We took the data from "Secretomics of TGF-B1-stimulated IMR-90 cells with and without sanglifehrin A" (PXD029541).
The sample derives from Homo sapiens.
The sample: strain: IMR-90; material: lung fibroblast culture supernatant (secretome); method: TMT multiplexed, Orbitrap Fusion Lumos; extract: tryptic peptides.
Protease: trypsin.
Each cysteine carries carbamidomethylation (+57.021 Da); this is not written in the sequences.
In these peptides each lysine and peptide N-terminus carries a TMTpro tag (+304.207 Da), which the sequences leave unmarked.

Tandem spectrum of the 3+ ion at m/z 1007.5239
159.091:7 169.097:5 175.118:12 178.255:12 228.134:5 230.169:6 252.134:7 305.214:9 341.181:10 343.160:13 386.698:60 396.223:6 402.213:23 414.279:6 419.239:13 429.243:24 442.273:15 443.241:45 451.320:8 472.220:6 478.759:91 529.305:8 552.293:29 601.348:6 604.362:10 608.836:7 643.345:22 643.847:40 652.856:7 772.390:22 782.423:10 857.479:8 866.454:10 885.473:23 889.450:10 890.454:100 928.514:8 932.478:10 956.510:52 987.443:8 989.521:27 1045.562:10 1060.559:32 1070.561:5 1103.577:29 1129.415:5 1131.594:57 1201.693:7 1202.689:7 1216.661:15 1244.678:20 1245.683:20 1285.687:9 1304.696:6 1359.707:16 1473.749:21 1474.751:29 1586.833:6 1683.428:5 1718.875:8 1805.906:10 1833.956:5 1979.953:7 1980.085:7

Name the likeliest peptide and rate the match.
{"HSQDLAFLSMLNDIAAVPATAMPFR": "99%"}

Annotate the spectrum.
ion	m/z
y1	175.118
y3	419.239
y8	890.454
y9	989.521
y10	1060.559
y11	1131.594
y12	1244.678
y13	1359.707
y14	1473.749
y15	1586.833
b1	442.273
b2	529.305
b4	772.390
b4++	386.698
b5	885.473
b5++	443.241
b6	956.510
b6++	478.759
b7	1103.577
b7++	552.293
b8	1216.661
b8++	608.836
y3-NH3	402.213
b9-H2O	1285.687
b9-H2O++	643.345
a1	414.279
a5	857.479
a6	928.514
internal-PA	169.097
internal-LN	228.134
internal-PATA	341.181
internal-LND	343.160
internal-PATAM	472.220
intact tag	305.214
y12 isotope	1245.683
y14 isotope	1474.751

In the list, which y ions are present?
y1, y3, y8, y9, y10, y11, y12, y13, y14 and y15.